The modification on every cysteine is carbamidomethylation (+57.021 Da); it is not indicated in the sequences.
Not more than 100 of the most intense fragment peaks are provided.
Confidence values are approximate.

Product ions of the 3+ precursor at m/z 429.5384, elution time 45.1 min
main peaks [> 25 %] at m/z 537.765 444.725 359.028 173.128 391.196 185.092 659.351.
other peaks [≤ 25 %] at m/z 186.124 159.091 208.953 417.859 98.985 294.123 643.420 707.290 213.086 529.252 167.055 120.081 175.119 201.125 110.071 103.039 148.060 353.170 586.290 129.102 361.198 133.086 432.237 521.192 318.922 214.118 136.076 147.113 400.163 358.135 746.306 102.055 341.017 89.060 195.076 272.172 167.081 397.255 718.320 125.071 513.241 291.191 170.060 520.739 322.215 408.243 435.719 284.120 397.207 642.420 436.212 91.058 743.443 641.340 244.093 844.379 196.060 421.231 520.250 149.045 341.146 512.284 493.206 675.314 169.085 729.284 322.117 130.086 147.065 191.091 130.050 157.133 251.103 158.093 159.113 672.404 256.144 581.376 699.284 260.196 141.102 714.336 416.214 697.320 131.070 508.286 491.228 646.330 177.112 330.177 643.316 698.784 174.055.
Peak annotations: 175.119 (y1), 361.198 (y2), 432.237 (y3), 675.314 (y5), 416.214 (y6^2), 444.725 (y7^2), 537.765 (y8^2), 586.290 (y9^2), 391.196 (y9^3), 213.086 (b2), 158.093 (y1-NH3), 435.719 (y7-H2O^2), 436.212 (y7-NH3^2), 529.252 (y8-NH3^2), 195.076 (b2-H2O), 185.092 (a2), 102.055 (E immonium), 159.091 (W immonium)
Call: DPWGRNEAWR
Conf.: 99%
Modified residues: none; Elemental formula: C57H79N19O16; Calculated monoisotopic mass: 1285.5952 Da; Error: -1.4 ppm; Intensity explained: 39%; Protein match: NADH dehydrogenase [ubiquinone] 1 beta subcomplex subunit 3 (NDUFB3, O43676); Species: Homo sapiens; Residues the ladder does not order: N6-E7

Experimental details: Taxon: Homo sapiens. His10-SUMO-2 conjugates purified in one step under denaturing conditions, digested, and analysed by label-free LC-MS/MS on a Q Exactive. Recorded for this sample: strain: U2OS; treatment: hydroxyurea; time: 24 h; extract: His10-SUMO-2 conjugate purification (denaturing). Digestion protease: trypsin. The technique used to fragment the peptides was HCD.